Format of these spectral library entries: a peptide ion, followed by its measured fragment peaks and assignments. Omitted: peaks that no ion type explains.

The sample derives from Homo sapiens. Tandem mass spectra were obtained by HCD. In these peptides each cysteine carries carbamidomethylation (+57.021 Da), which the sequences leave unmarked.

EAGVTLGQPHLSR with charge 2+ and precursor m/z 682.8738
175.122 144 y1,
183.078 125 b2-H2O,
258.112 237 b3,
258.147 84 GVT internal,
262.155 122 y2,
329.186 171 a4,
339.170 78 b4-H2O,
357.181 86 b4,
375.239 84 y3,
440.218 210 b5-H2O,
504.791 111 y9++,
553.303 79 b6-H2O,
582.836 100 y11++,
609.353 947 y5,
673.869 168 precursor-H2O++,
737.413 122 y6,
794.435 999 y7,
907.520 495 y8,
1008.571 980 y9,
1164.668 115 y11
Probability: 0.99

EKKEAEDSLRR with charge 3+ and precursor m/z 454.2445
102.055 40 a1,
175.119 139 y1,
240.134 195 b2-H2O,
266.172 343 y4++,
314.193 22 y2-NH3,
323.686 79 y5++,
368.228 27 b3-H2O,
368.532 24 y9+++,
388.206 29 y6++,
411.230 83 y10+++,
423.725 243 y7++,
448.241 999 precursor-H2O+++,
479.242 78 y8-H2O++,
488.246 398 y8++,
497.271 38 b4-H2O,
514.315 30 y4-NH3,
531.341 26 y4,
543.290 28 y9-H2O++,
543.783 68 y9-NH3++,
552.294 688 y9++,
616.342 19 y10++,
629.337 33 y5-NH3,
812.379 36 b7-H2O,
829.420 21 y7-NH3
Probability: 0.99